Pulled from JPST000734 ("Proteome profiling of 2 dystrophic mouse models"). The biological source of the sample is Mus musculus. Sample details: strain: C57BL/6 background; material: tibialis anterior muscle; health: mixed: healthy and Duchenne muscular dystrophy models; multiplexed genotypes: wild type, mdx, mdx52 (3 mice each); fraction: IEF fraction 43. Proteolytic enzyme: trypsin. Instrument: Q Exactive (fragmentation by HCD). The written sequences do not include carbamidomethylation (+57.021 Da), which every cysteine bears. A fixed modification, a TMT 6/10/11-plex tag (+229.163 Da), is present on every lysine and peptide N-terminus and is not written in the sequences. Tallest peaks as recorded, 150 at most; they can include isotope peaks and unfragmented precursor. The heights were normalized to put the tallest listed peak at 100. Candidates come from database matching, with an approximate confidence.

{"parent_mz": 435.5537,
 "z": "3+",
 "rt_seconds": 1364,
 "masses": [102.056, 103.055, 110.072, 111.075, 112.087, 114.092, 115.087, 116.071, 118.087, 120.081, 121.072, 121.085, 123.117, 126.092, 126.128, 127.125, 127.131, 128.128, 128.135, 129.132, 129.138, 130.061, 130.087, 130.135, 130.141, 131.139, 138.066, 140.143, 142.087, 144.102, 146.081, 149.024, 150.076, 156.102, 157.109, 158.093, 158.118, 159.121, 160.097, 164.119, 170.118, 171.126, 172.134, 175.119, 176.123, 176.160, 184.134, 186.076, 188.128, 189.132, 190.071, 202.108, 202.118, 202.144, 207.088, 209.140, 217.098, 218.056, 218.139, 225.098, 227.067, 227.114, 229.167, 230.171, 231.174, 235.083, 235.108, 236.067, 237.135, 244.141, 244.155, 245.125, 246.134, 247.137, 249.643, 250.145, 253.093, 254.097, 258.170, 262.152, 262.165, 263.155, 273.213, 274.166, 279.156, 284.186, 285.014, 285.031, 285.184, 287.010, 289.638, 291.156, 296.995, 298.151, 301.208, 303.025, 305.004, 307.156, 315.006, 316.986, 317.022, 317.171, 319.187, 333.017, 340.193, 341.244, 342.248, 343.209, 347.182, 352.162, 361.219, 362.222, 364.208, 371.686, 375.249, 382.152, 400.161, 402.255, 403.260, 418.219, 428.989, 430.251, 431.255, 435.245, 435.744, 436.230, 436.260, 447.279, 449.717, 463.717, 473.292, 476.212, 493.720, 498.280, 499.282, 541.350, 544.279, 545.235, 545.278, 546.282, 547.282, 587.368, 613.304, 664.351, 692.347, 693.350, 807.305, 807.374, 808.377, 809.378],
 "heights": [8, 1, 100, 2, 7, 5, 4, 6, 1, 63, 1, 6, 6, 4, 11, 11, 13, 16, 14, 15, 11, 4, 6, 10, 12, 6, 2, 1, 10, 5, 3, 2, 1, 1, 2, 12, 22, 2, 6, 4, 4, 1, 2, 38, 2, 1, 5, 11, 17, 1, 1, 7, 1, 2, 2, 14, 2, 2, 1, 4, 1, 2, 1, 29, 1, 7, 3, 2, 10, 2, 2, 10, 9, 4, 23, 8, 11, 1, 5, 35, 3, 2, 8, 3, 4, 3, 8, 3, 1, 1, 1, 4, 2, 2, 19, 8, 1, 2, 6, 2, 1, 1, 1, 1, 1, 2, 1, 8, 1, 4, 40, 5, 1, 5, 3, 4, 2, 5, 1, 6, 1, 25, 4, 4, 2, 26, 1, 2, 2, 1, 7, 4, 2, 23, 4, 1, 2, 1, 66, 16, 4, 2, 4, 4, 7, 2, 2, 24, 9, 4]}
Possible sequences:
1) AEDFDHVSR, probability 99%
Modified residues: only the fixed ones
Calculated monoisotopic mass: 1303.6360 Da
Error: +2.5 ppm
Explained intensity: 71%
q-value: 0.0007
Protein's organism: Mus musculus
Observed mass: 1303.639 Da
Peak assignments: immonium E 102.056, immonium H 110.072, immonium H M+1 111.075, immonium R-NH3 112.087, immonium F 120.081, immonium F M+1 121.085, reporter ion 126.128, reporter ion 127.125, reporter ion 127.131, reporter ion 128.128, reporter ion 128.135, reporter ion 129.132, reporter ion 129.138, reporter ion 130.135, reporter ion 130.141, reporter ion 131.139, y(1)-H2O 157.109, y(1)-NH3 158.093, y(1) 175.119, y(1) M+1 176.123, int. HV-CO 209.140, int. DH-CO 225.098, cleaved tag 230.171, cleaved tag M+1 231.174, int. HV 237.135, y(2)-H2O 244.141, y(2)-NH3 245.125, y(4)^2+ 249.643, y(4)^2+ M+1 250.145, int. DH 253.093, int. DH M+1 254.097, y(2) 262.152, y(2) M+1 263.155, a(1) 273.213, y(5)-H2O^2+ 298.151, b(1) 301.208, y(5)^2+ 307.156, y(3)-H2O 343.209, int. DHV 352.162, y(3) 361.219, y(3) M+1 362.222, y(6)-H2O^2+ 371.686, int. FDH 400.161, a(2) 402.255, a(2) M+1 403.260, b(2) 430.251, b(2) M+1 431.255, b(6)-H2O^2+ 463.717, y(8)-H2O^2+ 493.720, y(4) 498.280, y(4) M+1 499.282, b(3) 545.278, b(3) M+1 546.282, b(3) M+2 547.282, y(5) 613.304, a(4) 664.351, b(4) 692.347, b(4) M+1 693.350, b(5) 807.374, b(5) M+1 808.377, b(5) M+2 809.378